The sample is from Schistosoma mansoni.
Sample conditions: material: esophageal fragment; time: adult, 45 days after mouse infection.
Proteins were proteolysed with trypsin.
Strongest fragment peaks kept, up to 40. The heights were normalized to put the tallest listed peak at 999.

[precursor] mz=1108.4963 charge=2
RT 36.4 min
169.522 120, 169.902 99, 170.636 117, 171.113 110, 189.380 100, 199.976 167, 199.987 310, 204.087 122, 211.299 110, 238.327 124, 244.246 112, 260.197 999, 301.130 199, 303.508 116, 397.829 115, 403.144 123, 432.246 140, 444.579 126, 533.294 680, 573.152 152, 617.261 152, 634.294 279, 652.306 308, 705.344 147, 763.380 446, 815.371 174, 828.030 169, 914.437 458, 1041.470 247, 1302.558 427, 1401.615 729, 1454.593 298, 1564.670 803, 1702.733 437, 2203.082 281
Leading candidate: TPSTQHYVC[Carbamidomethyl]TYDTETGDIK
Reliability: fairly confident, 90%
Modifications: carbamidomethylation on C9; Error: +1.9 ppm; Bonds covered: 8 of 18; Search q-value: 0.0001; Source protein: Titin (A0A5K4F423); Position in protein: 7866-7884; Species: Schistosoma mansoni; Observed mass: 2214.978 Da; Order taken from the database: T1-H6, C9-T10, Y11-D12, T13-E14, G16-D17, I18-K19
Peak annotations:
169.522 120 "none", 169.902 99 "none", 170.636 117 "none", 171.113 110 "a2+", 189.380 100 "none", 199.976 167 "none", 199.987 310 "none", 204.087 122 "none", 211.299 110 "none", 238.327 124 "none", 244.246 112 "none", 260.197 999 "y2+", 301.130 199 "int(HY)", 303.508 116 "none", 397.829 115 "none", 403.144 123 "int(ETGD)", 432.246 140 "y4+", 444.579 126 "none", 533.294 680 "y5+", 573.152 152 "none", 617.261 152 "none", 634.294 279 "b6-H2O+", 652.306 308 "b6+", 705.344 147 "none", 763.380 446 "y7+", 815.371 174 "b7+", 828.030 169 "none", 914.437 458 "b8+", 1041.470 247 "y9+", 1302.558 427 "y11+", 1401.615 729 "y12+", 1454.593 298 "none", 1564.670 803 "y13+", 1702.733 437 "none", 2203.082 281 "none"